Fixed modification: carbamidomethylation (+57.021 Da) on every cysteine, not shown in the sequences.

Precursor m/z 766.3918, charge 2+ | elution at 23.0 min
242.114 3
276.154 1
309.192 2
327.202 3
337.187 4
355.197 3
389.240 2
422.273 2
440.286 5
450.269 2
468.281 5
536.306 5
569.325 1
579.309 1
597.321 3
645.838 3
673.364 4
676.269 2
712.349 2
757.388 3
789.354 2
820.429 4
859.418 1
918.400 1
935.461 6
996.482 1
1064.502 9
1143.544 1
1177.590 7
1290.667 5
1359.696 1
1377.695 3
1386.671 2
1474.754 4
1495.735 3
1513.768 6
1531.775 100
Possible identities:
- GPSLLEDFHFLEK 0.99
Chemical formula: C72H106N16O21
Error: -1.8 ppm
Explained intensity: 91%
Backbone bonds with an ion: 11 of 12
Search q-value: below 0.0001
Protein: Catalase (Amuc_2070, B2UPA8)
Taxon: Akkermansia muciniphila
Fragment ions:
b3	242.114
y2	276.154
a4	327.202
b4-H2O	337.187
b4	355.197
y3	389.240
a5	440.286
b5-H2O	450.269
b5	468.281
y4	536.306
a6	569.325
b6-H2O	579.309
b6	597.321
y10^2+	645.838
y5	673.364
b7	712.349
prec-H2O^2+	757.388
y6	820.429
b8	859.418
y7	935.461
b9	996.482
y8	1064.502
b10	1143.544
y9	1177.590
y10	1290.667
y11-H2O	1359.696
y11	1377.695
y12	1474.754
prec	1531.775

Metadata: Sample species: Akkermansia muciniphila ATCC BAA-835. Recorded for this sample: strain: ATCC BAA-835; treatment: monoculture; medium: BHI base medium; material: cell pellet; time: 24 h. Proteolytic enzyme: trypsin. Spectra from timsTOF Pro.